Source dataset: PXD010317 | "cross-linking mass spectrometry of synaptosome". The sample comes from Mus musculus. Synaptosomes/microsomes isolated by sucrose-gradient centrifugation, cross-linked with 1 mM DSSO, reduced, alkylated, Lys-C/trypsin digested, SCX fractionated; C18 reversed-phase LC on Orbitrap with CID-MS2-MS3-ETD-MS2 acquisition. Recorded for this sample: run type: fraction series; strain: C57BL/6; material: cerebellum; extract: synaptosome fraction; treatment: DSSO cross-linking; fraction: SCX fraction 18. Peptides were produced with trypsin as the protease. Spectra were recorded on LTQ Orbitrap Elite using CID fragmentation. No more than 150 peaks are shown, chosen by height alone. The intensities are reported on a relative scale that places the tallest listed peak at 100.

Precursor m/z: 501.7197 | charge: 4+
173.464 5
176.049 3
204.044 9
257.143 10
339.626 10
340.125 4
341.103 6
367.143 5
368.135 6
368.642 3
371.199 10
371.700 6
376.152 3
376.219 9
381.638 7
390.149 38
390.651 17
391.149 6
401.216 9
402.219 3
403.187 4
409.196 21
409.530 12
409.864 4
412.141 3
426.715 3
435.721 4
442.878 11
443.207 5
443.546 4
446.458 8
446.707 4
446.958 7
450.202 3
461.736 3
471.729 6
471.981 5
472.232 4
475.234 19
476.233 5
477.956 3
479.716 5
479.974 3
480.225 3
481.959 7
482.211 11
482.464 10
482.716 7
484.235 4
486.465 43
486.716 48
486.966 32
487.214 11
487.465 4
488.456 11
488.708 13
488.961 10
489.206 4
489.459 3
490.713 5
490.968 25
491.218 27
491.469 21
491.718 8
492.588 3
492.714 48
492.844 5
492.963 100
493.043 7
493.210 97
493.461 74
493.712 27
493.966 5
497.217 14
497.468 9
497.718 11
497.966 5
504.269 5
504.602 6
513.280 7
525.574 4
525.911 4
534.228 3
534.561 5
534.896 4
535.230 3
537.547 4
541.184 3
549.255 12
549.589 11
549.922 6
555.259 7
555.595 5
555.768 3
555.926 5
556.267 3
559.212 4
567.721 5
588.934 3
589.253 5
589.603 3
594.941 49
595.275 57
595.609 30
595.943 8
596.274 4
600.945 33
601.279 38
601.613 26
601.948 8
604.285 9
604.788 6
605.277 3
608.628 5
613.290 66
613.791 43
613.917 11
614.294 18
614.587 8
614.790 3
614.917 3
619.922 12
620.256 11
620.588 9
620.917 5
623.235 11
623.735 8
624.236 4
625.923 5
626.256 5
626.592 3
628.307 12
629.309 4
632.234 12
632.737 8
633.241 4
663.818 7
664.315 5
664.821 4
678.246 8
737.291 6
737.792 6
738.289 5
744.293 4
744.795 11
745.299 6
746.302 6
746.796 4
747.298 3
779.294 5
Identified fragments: y4 at 376.219 | y5 at 513.280 | y5²⁺ at 257.143 | y6 at 628.307 | y7²⁺ at 371.199 | y8²⁺ at 435.721 | y11²⁺ at 613.290 | y11³⁺ at 409.196 | y12²⁺ at 663.818 | y12³⁺ at 442.878 | y15³⁺ at 555.259 | y16³⁺ at 600.945 | b1 at 204.044 | b2 at 341.103 | b3 at 412.141 | b4 at 541.184 | b5 at 678.246 | b5²⁺ at 339.626 | b6 at 779.294 | b6²⁺ at 390.149 | b9²⁺ at 567.721 | b10²⁺ at 632.234 | b16³⁺ at 619.922 | y8-H2O²⁺ at 426.715 | y11-H2O²⁺ at 604.285 | b10-H2O²⁺ at 623.235 | b12-H2O²⁺ at 737.291 | a1 at 176.049 | parent-H2O⁴⁺ at 497.217 | parent-NH3⁴⁺ at 497.468 | b5²⁺ iso1 at 340.125 | y7²⁺ iso1 at 371.700 | b6²⁺ iso1 at 390.651 | b6²⁺ iso2 at 391.149 | y11³⁺ iso1 at 409.530 | y11³⁺ iso2 at 409.864 | parent-NH3⁴⁺ iso1 at 497.718 | parent-NH3⁴⁺ iso2 at 497.966 | y15³⁺ iso1 at 555.595 | y15³⁺ iso2 at 555.926 | y16³⁺ iso1 at 601.279 | y16³⁺ iso2 at 601.613 | y16³⁺ iso3 at 601.948 | y11-H2O²⁺ iso1 at 604.788 | y11²⁺ iso1 at 613.791 | y11²⁺ iso2 at 614.294 | b16³⁺ iso1 at 620.256 | b16³⁺ iso2 at 620.588 | b16³⁺ iso3 at 620.917 | b10-H2O²⁺ iso1 at 623.735 | b10-H2O²⁺ iso2 at 624.236 | y6 iso1 at 629.309 | b10²⁺ iso1 at 632.737 | b10²⁺ iso2 at 633.241 | y12²⁺ iso1 at 664.315 | y12²⁺ iso2 at 664.821 | b12-H2O²⁺ iso1 at 737.792 | b12-H2O²⁺ iso2 at 738.289
Putative peptide: [Carbamyl]-C[Carbamidomethyl]HAEHTPEEEIDHTGAK, strong
PTMs: carbamylation on the N-terminus and carbamidomethylation on C1
Molecular formula: C81H122N26O32S
Precursor mass error: +2.9 ppm
Intensity explained: 37%
Cleavages seen: 12 of 16
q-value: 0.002
Taxon: Mus musculus
Observed mass: 2002.850 Da
Order not fixed by the main ion series: P7-E9, T14-A16